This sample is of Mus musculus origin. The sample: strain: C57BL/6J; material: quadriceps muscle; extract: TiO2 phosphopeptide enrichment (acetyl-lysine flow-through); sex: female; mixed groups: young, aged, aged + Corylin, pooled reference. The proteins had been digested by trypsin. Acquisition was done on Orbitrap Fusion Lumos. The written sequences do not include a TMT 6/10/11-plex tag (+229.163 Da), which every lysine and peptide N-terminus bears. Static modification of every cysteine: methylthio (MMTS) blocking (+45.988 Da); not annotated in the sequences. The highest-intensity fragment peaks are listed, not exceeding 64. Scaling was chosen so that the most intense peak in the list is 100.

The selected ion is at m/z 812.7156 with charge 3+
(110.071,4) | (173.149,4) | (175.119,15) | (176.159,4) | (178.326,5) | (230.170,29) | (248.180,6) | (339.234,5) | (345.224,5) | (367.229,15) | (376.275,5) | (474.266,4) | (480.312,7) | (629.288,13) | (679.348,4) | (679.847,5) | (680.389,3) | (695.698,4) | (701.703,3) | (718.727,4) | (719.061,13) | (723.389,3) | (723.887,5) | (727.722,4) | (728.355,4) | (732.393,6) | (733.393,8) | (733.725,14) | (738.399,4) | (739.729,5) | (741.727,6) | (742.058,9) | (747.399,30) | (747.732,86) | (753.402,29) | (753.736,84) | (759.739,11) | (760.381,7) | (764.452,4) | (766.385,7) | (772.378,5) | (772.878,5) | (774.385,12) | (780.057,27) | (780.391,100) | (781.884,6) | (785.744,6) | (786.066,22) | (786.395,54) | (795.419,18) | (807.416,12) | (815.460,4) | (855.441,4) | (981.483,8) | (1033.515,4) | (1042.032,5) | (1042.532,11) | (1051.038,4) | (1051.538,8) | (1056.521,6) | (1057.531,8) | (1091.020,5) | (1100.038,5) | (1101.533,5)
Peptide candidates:
1) HIAEDS(+79.97)DRKY(+79.97)EEVAR	0.90
Modified residues: phosphorylation on S6 and phosphorylation on Y10 | Molecular formula: C92[13C]8H162N26[15N]2O38P2 | Error: -1.6 ppm | Share of listed intensity explained: 17% | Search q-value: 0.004 | Species: Mus musculus | Neutral mass: 2435.125 Da
Marked peaks: imm H 110.071, y1 175.119, intact tag 230.170, a1 339.234, y3 345.224, b1 367.229, y4 474.266, b2 480.312, b4 680.389, y10-H3PO4²⁺ 772.378, y10-H3PO4²⁺+i 772.878, precursor-H3PO4³⁺ 780.057, b5 795.419